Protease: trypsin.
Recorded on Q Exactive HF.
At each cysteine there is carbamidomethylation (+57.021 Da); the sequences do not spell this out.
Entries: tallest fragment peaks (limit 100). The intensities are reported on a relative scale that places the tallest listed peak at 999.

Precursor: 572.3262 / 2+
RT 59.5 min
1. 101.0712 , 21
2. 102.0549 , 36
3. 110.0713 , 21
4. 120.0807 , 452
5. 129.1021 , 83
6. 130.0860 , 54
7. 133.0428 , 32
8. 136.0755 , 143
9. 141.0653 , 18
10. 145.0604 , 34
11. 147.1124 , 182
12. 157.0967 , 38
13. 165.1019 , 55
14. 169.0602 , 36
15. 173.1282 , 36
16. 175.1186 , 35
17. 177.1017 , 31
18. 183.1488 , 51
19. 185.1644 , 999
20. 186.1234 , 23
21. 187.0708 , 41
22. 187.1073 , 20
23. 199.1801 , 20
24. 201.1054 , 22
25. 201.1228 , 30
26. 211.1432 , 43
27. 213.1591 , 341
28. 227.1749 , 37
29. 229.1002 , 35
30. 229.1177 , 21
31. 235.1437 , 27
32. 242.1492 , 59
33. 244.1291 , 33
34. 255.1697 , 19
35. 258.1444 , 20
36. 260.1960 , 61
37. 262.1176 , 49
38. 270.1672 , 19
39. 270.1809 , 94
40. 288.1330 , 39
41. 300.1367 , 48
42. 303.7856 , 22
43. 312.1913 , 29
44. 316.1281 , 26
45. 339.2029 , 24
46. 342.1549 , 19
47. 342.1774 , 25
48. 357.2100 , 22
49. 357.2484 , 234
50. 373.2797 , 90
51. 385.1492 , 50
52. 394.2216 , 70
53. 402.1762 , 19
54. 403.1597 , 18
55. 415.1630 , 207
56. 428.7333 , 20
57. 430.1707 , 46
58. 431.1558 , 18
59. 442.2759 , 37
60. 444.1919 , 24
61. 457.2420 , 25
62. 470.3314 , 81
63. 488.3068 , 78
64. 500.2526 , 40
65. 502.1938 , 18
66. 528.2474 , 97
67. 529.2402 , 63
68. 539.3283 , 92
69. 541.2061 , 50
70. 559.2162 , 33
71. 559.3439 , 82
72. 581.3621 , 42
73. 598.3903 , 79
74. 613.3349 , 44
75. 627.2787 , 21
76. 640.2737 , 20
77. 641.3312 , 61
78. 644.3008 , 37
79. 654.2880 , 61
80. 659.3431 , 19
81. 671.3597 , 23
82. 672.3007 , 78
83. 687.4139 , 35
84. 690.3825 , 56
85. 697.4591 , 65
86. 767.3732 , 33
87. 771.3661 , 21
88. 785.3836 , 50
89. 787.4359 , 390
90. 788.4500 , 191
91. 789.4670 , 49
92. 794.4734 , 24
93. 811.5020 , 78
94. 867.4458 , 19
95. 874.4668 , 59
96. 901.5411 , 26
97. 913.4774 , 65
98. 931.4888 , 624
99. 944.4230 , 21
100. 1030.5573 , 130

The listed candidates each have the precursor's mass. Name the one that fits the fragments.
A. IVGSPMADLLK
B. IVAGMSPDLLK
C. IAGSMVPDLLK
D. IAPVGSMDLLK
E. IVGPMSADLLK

A, that is, IVGSPMADLLK.

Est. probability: 99%
Interpreted peaks: 129.1021: y1-H2O, 130.0860: y1-NH3, 145.0604: int(GS), 147.1124: y1, 157.0967: int(VG), 185.1644: a2, 187.0708: int(AD), 199.1801: int(LL-CO), 201.1054: int(PM-CO), 201.1228: int(DL-CO), 213.1591: b2, 227.1749: int(LL), 229.1002: int(PM), 229.1177: int(DL), 244.1291: int(VGS), 260.1960: y2, 270.1809: b3, 300.1367: int(PMA), 339.2029: b4-H2O, 357.2100: b4, 373.2797: y3, 394.2216: y7²⁺, 415.1630: int(PMAD), 428.7333: y8-H2O²⁺, 457.2420: y9-H2O²⁺, 488.3068: y4, 528.2474: int(PMADL), 559.3439: y5, 641.3312: int(PMADLL), 690.3825: y6, 771.3661: b8, 787.4359: y7, 874.4668: y8, 913.4774: y9-H2O, 931.4888: y9, 1030.5573: y10